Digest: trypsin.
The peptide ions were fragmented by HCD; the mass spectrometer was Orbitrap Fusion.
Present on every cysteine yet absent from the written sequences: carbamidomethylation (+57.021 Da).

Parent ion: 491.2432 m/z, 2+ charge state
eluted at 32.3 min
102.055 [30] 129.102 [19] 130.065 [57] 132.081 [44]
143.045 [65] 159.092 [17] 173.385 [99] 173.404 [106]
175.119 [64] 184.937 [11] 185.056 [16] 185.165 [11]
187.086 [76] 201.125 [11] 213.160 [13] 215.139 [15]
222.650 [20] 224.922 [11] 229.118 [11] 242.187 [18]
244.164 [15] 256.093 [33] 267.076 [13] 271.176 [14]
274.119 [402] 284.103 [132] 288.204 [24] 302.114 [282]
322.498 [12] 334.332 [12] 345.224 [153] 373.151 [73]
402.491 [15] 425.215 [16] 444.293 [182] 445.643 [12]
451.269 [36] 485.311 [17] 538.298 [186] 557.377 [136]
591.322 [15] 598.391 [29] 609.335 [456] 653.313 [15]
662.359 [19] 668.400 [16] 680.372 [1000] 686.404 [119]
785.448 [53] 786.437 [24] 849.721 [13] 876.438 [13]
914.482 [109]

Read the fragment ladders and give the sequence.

The precursor at m/z 491.2432 with charge 2+ has a neutral mass of 980.472 Da.

y series, C-terminal end first, starting from the mass of water plus a proton (19.018):
y1 175.119: +156.101 = R
y2 288.204: +113.085 = L/I
y3 451.269: +163.065 = Y
y4 538.298: +87.029 = S
y5 609.335: +71.037 = A
y6 680.372: +71.037 = A
Whole peptide (MH+) minus the last y ion: 301.11 = a gap, perhaps D + W

Beginning at a proton (1.007), read the b ions from the N-terminus:
b2 302.114: +301.107 = a gap, perhaps D + W
b3 373.151: +71.037 = A

So far the sequence reads [gap 301.107]AASYLR, with masses in place of the unread parts. L is written for L/I.

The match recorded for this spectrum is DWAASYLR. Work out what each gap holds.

DW accounts for the 301.107 gap (calc. 301.106).
Total: 980.472 Da calculated, 980.472 Da from the precursor.

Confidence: 99%
Ions assigned:
- 680.372: y6
- 609.335: y5
- 274.119: a2
- 302.114: b2
- 538.298: y4
- 284.103: b2-H2O
- 373.151: b3
- 175.119: y1
- 451.269: y3
- 288.204: y2
- 662.359: y6-H2O
- 159.092: Imm-W
- 425.215: y7-NH3++
- 591.322: y5-H2O
- 271.176: y2-NH3